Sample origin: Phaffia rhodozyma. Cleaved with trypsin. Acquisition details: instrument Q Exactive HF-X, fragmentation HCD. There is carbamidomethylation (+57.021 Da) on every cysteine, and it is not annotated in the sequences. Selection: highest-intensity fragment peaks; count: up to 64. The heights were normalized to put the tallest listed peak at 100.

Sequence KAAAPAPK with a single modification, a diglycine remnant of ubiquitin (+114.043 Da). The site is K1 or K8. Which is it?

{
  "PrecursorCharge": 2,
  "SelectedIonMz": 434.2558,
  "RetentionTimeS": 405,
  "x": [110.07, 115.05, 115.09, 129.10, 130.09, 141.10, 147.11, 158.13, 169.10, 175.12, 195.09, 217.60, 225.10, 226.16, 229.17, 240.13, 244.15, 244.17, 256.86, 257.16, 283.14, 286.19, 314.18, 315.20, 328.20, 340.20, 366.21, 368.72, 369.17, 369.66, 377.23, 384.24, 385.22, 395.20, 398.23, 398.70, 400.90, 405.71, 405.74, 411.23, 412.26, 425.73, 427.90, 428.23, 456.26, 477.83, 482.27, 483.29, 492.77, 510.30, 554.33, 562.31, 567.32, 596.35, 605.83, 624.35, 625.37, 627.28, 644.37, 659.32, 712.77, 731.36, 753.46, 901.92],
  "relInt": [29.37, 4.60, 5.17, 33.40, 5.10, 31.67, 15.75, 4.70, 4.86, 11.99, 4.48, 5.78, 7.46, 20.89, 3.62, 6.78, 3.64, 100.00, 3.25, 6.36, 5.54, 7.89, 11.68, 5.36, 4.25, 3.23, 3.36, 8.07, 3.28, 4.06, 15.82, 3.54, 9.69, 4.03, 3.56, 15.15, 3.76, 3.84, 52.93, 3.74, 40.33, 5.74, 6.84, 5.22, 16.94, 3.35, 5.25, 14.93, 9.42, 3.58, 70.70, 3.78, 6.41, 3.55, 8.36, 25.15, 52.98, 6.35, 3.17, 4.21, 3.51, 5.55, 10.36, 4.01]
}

K1 bears the modification, and the peptide is K(gg)AAAPAPK. Fits K1, not K8: y2 at 244.17, y6 at 554.33 and y7 at 625.37.

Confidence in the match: very strong, 99%
Assigned peaks: y1-H2O 129.10; y1-NH3 130.09; internal AP-CO 141.10; y1 147.11; internal AP 169.10; y2-H2O 226.16; internal AAP 240.13; y2 244.17; a2 286.19; b2 314.18; y3 315.20; b3 385.22; y4 412.26; b4 456.26; y5 483.29; y6 554.33; a6 596.35; b6 624.35; y7 625.37